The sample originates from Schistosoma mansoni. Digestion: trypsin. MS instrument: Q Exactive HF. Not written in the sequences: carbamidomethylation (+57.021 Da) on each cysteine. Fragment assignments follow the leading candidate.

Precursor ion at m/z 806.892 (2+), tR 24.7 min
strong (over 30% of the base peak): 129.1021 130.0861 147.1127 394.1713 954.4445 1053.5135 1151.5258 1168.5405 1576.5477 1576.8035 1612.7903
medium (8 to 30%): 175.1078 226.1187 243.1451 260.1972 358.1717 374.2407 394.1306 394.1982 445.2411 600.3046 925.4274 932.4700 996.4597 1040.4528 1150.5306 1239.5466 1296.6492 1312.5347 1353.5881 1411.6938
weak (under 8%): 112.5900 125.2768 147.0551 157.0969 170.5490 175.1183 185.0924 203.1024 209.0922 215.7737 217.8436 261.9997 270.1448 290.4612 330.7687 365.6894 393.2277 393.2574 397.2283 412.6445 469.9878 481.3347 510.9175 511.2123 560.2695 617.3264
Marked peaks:
y1	147.1127
y2	260.1972
y3	374.2407
y5	617.3264
y8	954.4445
y9	1053.5135
y10	1168.5405
y11	1296.6492
b2	203.1024
b4	445.2411
b5	560.2695
b9	996.4597
b11	1239.5466
b12	1353.5881
y1-18	129.1021
y1-17	130.0861
y5-17	600.3046
y10-18	1150.5306
y10-17	1151.5258
b2-18	185.0924
a2	175.1078
internal-NK	243.1451
internal-NKD	358.1717
Shortlist:
1. TTNKDVSVENENLK plus a sodium ion in place of a proton (+21.982 Da), site not determined (90%)